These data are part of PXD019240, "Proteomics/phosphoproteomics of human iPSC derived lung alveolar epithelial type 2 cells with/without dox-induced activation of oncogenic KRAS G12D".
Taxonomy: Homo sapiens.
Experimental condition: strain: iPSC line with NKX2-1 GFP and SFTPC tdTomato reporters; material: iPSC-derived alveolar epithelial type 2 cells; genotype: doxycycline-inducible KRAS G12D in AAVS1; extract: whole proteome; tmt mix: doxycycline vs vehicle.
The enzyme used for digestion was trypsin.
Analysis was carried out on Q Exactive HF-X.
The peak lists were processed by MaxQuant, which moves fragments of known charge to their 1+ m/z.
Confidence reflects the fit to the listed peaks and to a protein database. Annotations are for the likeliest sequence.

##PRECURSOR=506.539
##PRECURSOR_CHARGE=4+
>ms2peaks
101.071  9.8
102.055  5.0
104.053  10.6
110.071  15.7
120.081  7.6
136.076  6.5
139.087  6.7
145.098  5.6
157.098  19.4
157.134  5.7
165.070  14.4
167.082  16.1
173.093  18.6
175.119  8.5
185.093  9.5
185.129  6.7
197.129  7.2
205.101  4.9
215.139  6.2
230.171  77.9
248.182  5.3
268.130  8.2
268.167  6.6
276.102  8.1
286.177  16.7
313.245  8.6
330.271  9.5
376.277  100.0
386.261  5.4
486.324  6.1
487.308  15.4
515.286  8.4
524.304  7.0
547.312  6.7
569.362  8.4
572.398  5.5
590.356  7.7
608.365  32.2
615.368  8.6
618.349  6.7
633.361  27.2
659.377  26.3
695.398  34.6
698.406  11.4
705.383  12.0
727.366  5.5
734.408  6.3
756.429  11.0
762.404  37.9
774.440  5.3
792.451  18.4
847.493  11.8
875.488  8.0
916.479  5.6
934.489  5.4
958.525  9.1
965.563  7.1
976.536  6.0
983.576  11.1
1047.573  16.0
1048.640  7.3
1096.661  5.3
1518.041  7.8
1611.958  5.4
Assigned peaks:
- y1, 376.277
- y3, 608.365
- y4, 695.398
- y5, 792.451
- y8(2+), 524.304
- b2, 276.102
- b3, 633.361
- b4, 762.404
- b5, 875.488
- b6, 976.536
- b7, 1047.573
- y3-H2O, 590.356
- y5-H2O, 774.440
- b3-CH4SO, 569.362
- b4-CH4SO, 698.406
- b6-H2O, 958.525
- b7-CH4SO, 983.576
- b7-H2O(2+), 515.286
- b8-CH4SO, 1096.661
- a4, 734.408
- a5, 847.493
- internal-ITA-H2O, 268.167
- internal-ITA, 286.177
- internal-QK(+229.16)E, 615.368
- Q immonium, 101.071
- E immonium, 102.055
- M immonium, 104.053
- cleaved tag, 230.171
Matches:
1) M(+15.99)QK(+229.16)EITALAPSTMK(+229.16)	99%
Modifications: oxidation on M1, a TMT 6/10/11-plex tag on K3 and a TMT 6/10/11-plex tag on K14
Monoisotopic mass: 2022.1259 Da
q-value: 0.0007
Measured neutral mass: 2022.127 Da
Order taken from the database: M1-Q2, L8-A9, T12-M13